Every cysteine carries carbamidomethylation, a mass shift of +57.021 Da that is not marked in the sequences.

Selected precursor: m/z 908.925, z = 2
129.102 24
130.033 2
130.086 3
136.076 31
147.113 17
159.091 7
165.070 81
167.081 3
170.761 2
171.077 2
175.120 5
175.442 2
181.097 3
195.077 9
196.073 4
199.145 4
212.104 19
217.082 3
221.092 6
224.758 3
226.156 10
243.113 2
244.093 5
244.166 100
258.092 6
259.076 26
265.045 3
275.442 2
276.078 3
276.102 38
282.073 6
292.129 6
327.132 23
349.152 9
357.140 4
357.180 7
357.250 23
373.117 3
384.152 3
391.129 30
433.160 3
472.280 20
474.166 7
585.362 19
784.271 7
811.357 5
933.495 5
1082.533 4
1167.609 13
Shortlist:
#1 M[Oxidation]QDTSASFGYQLDLPK [very high, 99%]
Matched intensity: 72%
Bonds covered: 8 of 15
Organism: Mus musculus
Observed mass: 1815.835 Da
Residues whose order the peaks leave open: M1-Q2, T4-A6, S7-Q11
Peak labels:
129.102 24 y1-H2O
130.033 2 ?
130.086 3 y1-NH3
136.076 31 Imm-Y
147.113 17 y1
159.091 7 ?
165.070 81 ?
167.081 3 ?
170.761 2 ?
171.077 2 ?
175.120 5 ?
175.442 2 ?
181.097 3 ?
195.077 9 ?
196.073 4 ?
199.145 4 ?
212.104 19 b2-CH4SO
217.082 3 internal DT
221.092 6 internal GY
224.758 3 ?
226.156 10 y2-H2O
243.113 2 ?
244.093 5 internal QD
244.166 100 y2
258.092 6 b2-H2O
259.076 26 b2-NH3
265.045 3 ?
275.442 2 ?
276.078 3 ?
276.102 38 b2
282.073 6 ?
292.129 6 internal YQ
327.132 23 b3-CH4SO
349.152 9 internal GYQ
357.140 4 ?
357.180 7 internal QLD
357.250 23 y3
373.117 3 b3-H2O
384.152 3 ?
391.129 30 b3
433.160 3 ?
472.280 20 y4
474.166 7 b4-H2O
585.362 19 y5
784.271 7 ?
811.357 5 ?
933.495 5 ?
1082.533 4 ?
1167.609 13 y10

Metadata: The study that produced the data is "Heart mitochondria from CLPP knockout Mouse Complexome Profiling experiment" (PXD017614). The sample comes from Mus musculus. Recorded for this sample: material: heart mitochondria; extract: digitonin, BN-PAGE gel slices. Proteins were subjected to digestion with trypsin. Mass spectrometer: Q Exactive. The software merged each recognised isotope cluster into one peak at charge 1.